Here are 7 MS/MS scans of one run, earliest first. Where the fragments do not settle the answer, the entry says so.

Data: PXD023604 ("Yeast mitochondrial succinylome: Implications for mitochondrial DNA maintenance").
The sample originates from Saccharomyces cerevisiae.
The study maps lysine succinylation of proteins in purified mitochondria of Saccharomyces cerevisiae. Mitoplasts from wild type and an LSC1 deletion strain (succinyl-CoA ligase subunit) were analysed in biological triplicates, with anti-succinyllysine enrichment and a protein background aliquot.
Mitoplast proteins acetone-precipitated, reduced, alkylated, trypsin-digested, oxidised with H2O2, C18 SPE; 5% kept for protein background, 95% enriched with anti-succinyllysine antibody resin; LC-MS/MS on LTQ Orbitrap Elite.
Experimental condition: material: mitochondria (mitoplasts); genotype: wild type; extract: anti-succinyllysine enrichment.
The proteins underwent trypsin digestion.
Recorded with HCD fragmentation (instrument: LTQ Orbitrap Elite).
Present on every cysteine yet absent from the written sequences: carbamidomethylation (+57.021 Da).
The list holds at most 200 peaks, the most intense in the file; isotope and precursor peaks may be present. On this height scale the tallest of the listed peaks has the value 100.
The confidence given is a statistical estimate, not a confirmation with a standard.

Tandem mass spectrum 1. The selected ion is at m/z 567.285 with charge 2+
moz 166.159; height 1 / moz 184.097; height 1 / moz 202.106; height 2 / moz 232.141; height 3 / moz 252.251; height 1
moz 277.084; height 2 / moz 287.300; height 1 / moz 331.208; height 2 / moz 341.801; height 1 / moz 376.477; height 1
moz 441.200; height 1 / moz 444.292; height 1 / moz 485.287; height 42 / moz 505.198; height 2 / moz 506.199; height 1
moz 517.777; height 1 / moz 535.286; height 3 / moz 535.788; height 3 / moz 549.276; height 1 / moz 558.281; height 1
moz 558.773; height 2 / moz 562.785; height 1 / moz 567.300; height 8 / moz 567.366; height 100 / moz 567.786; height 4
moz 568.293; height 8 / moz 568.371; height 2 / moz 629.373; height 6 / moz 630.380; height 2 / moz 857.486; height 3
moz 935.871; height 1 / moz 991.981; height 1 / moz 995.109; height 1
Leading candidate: M[+15.9949]EK[+100.0160]GQIVGR (99%)
Matched intensity: 15%
Labelled peaks: 629.37 [y6], 535.29 [parent-CH4SO++], 857.49 [y7], 232.14 [y2], 535.79 [parent-CH4SO++ isotope], 331.21 [y3], 630.38 [y6 isotope], 558.77 [parent-NH3++], 277.08 [b2], 505.20 [b3], 444.29 [y4], 441.20 [b3-CH4SO], 558.28 [parent-H2O++]

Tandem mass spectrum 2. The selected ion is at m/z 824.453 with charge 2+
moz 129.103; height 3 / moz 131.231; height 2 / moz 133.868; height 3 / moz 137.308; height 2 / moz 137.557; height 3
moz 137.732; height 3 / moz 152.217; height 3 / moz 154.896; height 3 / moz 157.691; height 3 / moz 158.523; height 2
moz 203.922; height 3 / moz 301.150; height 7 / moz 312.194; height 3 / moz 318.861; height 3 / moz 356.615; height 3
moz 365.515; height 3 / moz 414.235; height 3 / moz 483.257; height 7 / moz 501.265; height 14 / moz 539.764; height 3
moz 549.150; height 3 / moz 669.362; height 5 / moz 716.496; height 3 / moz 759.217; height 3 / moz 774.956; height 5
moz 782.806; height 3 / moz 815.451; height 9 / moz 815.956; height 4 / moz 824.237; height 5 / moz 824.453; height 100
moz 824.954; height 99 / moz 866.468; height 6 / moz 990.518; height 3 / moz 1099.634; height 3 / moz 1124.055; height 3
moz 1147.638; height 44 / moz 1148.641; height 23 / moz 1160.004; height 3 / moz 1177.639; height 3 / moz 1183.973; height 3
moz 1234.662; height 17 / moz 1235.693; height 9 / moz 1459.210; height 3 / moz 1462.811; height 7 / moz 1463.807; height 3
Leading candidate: GKDLSPAINYTK[+100.0160]LK (85%)
Matched intensity: 77%
Labelled peaks: 824.45 [parent++], 824.95 [parent++ isotope], 1147.64 [y9], 1148.64 [y9 isotope], 1234.66 [y10], 501.27 [b5], 815.45 [parent-H2O++], 483.26 [b5-H2O], 301.15 [b3], 866.47 [y6], 669.36 [b7], 815.96 [parent-H2O++ isotope], 129.10 [y1-H2O], 414.24 [b4]

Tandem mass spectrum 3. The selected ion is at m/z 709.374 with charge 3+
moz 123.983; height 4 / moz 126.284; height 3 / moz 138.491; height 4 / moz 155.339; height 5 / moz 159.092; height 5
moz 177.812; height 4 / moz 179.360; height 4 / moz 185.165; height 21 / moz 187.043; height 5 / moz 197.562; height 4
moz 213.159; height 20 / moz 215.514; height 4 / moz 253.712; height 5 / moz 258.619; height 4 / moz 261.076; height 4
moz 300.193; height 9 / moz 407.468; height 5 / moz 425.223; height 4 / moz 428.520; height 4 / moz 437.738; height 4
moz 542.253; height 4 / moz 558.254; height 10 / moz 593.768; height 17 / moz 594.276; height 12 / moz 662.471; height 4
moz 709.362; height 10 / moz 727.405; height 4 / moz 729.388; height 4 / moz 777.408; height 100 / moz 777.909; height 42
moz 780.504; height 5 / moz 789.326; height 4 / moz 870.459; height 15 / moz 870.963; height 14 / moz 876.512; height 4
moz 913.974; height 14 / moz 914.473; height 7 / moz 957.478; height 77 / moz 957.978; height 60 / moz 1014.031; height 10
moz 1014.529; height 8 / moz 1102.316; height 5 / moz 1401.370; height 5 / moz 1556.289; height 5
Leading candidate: VLSSWPEGFEVHKNLK[+100.0160]R (55%); VLSSWPEGFEVHK[+100.0160]NLKR (35%)
Positional isomers that this scan does not fully resolve.
Labelled peaks, assuming the first: 777.41 [y12++], 957.48 [y15++], 957.98 [y15++ isotope], 777.91 [y12++ isotope], 185.17 [a2], 213.16 [b2], 870.46 [y13++], 870.96 [y13++ isotope], 913.97 [y14++], 1014.03 [y16++], 300.19 [b3], 1014.53 [y16++ isotope], 914.47 [y14++ isotope], 159.09 [imm. W]

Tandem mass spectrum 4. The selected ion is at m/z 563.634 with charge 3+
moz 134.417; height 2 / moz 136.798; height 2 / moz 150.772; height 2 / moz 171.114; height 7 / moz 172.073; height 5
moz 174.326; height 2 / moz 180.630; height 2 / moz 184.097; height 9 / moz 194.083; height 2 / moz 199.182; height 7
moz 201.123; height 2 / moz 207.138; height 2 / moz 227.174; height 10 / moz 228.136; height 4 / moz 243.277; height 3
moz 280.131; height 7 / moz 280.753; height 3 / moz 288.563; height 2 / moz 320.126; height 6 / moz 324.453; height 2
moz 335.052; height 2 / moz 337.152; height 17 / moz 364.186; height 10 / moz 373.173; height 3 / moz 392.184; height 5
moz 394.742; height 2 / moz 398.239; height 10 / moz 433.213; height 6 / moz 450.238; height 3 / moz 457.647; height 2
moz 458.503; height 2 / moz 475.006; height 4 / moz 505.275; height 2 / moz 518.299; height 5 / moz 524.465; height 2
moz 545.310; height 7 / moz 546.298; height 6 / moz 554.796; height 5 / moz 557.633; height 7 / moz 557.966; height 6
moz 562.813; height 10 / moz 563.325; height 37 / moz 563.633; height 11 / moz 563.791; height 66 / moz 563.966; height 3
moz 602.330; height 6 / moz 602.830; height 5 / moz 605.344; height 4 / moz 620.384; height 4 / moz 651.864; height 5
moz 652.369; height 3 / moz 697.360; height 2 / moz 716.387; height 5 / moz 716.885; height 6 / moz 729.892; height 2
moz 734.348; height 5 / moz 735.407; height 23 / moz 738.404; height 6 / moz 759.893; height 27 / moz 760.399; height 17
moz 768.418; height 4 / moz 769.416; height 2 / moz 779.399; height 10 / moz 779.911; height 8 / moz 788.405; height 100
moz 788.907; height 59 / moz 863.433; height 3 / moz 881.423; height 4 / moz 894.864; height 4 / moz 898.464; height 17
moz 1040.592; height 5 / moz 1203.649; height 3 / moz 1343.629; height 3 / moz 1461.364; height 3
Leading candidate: IGSEVYHNLKSLTK[+100.0160] (85%)
Matched intensity: 43%
Labelled peaks: 788.41 [y13++], 788.91 [y13++ isotope], 759.89 [y12++], 760.40 [y12++ isotope], 779.40 [y13-H2O++], 779.91 [y13-NH3++], 557.63 [parent-H2O+++], 171.11 [b2], 602.33 [y9++], 716.89 [y11++ isotope], 557.97 [parent-H2O+++ isotope], 651.86 [y10++], 1040.59 [y8], 602.83 [y9++ isotope], 392.18 [internal-EVY], 716.39 [y11++], 1203.65 [y9], 652.37 [y10++ isotope], 373.17 [internal-GSEV]

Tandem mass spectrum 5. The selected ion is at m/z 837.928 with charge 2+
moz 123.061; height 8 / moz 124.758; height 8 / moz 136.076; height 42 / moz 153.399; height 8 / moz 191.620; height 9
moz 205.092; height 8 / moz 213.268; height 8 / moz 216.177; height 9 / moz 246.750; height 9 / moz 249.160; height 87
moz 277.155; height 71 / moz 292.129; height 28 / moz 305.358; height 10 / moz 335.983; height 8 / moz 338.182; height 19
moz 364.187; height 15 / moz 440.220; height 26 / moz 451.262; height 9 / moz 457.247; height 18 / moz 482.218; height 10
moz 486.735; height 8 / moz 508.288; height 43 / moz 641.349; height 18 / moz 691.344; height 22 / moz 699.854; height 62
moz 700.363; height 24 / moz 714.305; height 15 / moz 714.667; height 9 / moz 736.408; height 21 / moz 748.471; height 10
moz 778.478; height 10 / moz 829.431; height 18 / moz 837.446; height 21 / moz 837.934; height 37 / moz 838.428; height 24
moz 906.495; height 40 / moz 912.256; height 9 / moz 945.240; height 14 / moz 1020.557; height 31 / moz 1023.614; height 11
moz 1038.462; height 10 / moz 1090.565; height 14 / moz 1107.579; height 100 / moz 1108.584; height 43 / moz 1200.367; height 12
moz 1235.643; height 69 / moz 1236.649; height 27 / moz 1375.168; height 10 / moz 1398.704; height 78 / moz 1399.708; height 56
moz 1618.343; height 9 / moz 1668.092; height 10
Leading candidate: YIYQSNGLK[+100.0160]GLYR (99%)
Matched intensity: 71%
Labelled peaks: 1107.58 [y9], 249.16 [a2], 1398.70 [y11], 277.16 [b2], 1235.64 [y10], 699.85 [y11++], 1399.71 [y11 isotope], 1108.58 [y9 isotope], 508.29 [y4], 136.08 [imm. Y], 906.50 [y7], 837.93 [parent++], 1020.56 [y8], 292.13 [internal-YQ], 1236.65 [y10 isotope], 440.22 [b3], 691.34 [y11-NH3++], 736.41 [y5], 338.18 [y2], 1090.57 [y9-NH3], 451.26 [y3]

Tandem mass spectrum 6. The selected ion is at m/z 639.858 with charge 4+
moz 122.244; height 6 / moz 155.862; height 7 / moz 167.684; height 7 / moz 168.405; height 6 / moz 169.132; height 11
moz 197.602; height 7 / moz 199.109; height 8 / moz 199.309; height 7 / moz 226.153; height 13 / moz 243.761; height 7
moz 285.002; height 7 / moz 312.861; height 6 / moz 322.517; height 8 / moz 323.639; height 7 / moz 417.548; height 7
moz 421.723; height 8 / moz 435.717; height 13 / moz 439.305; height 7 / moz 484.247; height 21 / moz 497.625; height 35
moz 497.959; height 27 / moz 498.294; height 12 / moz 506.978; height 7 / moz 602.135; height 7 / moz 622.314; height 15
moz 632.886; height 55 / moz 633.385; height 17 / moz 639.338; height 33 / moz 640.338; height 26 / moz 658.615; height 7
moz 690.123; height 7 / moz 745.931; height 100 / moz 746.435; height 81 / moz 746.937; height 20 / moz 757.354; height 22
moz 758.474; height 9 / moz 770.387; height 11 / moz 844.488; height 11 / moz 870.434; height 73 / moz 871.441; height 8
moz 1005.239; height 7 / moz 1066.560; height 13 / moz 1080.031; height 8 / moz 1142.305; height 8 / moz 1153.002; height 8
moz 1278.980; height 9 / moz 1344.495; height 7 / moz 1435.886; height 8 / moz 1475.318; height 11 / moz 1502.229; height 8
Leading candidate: LHYK[+100.0160]DIPVPEPKPNEILINVK (90%)
Matched intensity: 61%
Labelled peaks: 745.93 [y13++], 746.44 [y13++ isotope], 870.43 [b6], 632.89 [y11++], 497.63 [y13+++], 497.96 [y13+++ isotope], 757.35 [b5], 484.25 [b7++], 746.94 [y13++ 2nd isotope], 633.39 [y11++ isotope], 226.15 [internal-PK], 435.72 [b6++], 1066.56 [b8], 498.29 [y13+++ 2nd isotope], 871.44 [b6 isotope]

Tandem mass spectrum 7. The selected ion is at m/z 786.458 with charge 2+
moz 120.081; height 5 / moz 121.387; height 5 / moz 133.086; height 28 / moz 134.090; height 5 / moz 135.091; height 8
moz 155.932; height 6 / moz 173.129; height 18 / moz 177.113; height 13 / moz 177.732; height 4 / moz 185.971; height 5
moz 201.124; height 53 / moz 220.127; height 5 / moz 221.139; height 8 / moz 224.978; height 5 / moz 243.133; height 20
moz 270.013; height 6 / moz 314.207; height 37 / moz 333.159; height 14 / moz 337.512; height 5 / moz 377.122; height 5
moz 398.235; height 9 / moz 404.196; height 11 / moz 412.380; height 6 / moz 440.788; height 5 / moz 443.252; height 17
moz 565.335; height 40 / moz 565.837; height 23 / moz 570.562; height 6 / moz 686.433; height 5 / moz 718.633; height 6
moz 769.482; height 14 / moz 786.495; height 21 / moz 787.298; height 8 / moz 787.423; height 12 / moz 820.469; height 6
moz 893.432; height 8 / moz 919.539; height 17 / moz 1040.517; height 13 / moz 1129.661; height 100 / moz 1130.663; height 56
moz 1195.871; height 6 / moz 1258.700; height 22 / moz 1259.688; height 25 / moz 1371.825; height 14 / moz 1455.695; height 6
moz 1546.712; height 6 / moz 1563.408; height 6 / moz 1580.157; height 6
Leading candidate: SIIEPIVNFALKK[+100.0160] (45%); SIIEPIVNFALK[+100.0160]K (45%)
Positional isomers that this scan does not fully resolve.
Labelled peaks, assuming the first: 1129.66 [y9], 1130.66 [y9 isotope], 201.12 [b2], 565.34 [y9++], 314.21 [b3], 565.84 [y9++ isotope], 1258.70 [y10], 243.13 [internal-IE], 173.13 [a2], 919.54 [y7], 443.25 [b4], 333.16 [internal-NFA], 820.47 [y6], 120.08 [imm. F]